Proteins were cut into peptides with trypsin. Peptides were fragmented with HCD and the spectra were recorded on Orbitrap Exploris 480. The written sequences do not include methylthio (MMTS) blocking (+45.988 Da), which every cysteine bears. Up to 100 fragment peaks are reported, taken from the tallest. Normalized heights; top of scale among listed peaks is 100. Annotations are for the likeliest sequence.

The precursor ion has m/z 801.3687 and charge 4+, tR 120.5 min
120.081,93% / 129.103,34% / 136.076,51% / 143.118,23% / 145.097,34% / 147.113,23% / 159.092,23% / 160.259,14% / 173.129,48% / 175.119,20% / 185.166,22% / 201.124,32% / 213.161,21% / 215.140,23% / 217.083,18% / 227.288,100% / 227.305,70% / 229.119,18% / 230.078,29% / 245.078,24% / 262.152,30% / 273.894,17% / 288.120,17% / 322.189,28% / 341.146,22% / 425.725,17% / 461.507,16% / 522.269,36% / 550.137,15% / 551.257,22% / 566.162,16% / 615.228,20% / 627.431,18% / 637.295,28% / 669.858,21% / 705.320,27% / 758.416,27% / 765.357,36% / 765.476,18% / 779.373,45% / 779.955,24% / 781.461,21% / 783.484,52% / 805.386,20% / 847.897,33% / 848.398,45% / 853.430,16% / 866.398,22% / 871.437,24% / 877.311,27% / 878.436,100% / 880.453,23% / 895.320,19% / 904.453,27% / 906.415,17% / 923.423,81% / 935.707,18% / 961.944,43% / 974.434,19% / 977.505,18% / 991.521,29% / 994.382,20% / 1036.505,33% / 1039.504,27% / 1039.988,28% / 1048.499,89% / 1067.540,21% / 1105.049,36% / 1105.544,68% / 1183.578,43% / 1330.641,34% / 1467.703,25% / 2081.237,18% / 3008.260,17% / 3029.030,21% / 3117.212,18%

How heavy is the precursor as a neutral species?
3201.446 Da = 4 × (m/z − 1.00728).

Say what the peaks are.
175.119  y1
322.189  y2
522.269  y4
637.295  y5
765.357  y6
866.398  y7
923.423  y8
1036.505  y9
1183.578  y10
1330.641  y11
1467.703  y12
906.415  y15 2+
1048.499  y18 2+
1105.049  y19 2+
288.120  b3
566.162  b5
895.320  b8
994.382  b9
848.398  y7-H2O
961.944  y16-NH3 2+
1039.988  y18-NH3 2+
877.311  b8-H2O
145.097  a2
120.081  F immonium
1105.544  y19 2+ isotope

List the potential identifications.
{"TADECLSEVIGVQNTEHFFLGTQDAEFR": "99%"}

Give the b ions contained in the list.
b3, b5, b8 and b9.

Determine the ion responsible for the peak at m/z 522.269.
The ion observed at m/z 522.269 is y4. It represents the last 4 residues (AEFR), charge 1+.